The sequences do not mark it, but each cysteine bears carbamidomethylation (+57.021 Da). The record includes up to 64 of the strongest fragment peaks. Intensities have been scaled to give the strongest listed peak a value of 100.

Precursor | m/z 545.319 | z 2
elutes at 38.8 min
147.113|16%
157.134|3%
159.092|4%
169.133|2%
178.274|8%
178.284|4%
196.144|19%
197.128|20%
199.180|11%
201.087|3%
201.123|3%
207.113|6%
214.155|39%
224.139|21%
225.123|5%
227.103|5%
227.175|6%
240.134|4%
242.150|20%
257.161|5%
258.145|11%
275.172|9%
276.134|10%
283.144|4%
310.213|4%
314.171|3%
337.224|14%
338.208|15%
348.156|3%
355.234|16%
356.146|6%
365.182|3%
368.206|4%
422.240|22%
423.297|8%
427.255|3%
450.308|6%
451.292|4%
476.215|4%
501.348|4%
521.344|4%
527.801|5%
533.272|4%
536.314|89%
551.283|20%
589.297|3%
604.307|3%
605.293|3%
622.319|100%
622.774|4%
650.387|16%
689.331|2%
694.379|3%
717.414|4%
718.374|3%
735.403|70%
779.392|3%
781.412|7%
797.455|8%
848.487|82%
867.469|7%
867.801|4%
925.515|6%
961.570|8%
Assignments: 622.32: y5, 536.31: precursor-H2O^2+, 848.49: y7, 735.40: y6, 214.16: a2, 422.24: y3, 224.14: b2-H2O, 242.15: b2, 551.28: y4, 355.23: b3, 147.11: y1, 650.39: b6-H2O, 338.21: b3-NH3, 337.22: b3-H2O, 199.18: int LL-CO, 258.15: y2-NH3, 276.13: int FQ, 275.17: y2, 961.57: y8, 797.46: b7-H2O, 450.31: b4-H2O, 227.18: int LL, 925.52: b8-H2O, 225.12: b2-NH3, 257.16: y2-H2O, 451.29: b4-NH3, 521.34: b5-H2O, 533.27: y4-H2O, 368.21: y6^2+, 476.22: int AEFQ, 348.16: int AEF, 605.29: y5-NH3, 201.09: int AE, 314.17: int IAE, 718.37: y6-NH3, 427.26: int LIAE, 604.31: y5-H2O
Possible identities:
1. QLLIAEFQK, high, 99%
Mods: none
Calculated mass: 1088.6230 Da
Explained intensity: 82%
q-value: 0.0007
Order not shown by the fragments: none

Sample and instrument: Species in the dataset: Homo sapiens and Mus musculus. The sample: genotype: JMJD5 wild type. Proteins were digested with trypsin. Fragment spectra were generated by HCD and measured on Orbitrap Fusion Lumos.